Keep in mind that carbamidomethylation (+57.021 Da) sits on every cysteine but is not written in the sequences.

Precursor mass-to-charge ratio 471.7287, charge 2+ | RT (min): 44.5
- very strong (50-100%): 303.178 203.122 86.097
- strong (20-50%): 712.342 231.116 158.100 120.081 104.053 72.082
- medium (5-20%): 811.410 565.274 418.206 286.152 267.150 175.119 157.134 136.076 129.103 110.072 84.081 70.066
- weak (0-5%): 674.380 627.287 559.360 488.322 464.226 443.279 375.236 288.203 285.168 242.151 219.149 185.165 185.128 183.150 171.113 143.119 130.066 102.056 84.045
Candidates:
* MVFFDQR, 0.99
Modified residues: none; Elemental formula: C43H63N11O11S; Calculated mass: 941.4429 Da; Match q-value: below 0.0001; Protein match: AB hydrolase-1 domain-containing protein (FRAAL1126, Q0RRM7); Residues: 90-96; Taxon: Frankia alni; Precursor neutral mass: 941.443 Da; Order not shown by the fragments: none
Labelled peaks: V immonium 72.082; Q-NH3 immonium 84.045; M immonium 104.053; F immonium 120.081; y1 175.119; a2 203.122; b2 231.116; y2-H2O 285.168; y2-NH3 286.152; y2 303.178; y3 418.206; y4 565.274; y5 712.342; y6 811.410

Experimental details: Organism of origin: Frankia alni ACN14a. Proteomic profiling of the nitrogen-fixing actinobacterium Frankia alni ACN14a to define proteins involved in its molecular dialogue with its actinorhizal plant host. Conditions of this sample: strain: ACN14a. Proteins were digested with trypsin. Spectra from Q Exactive.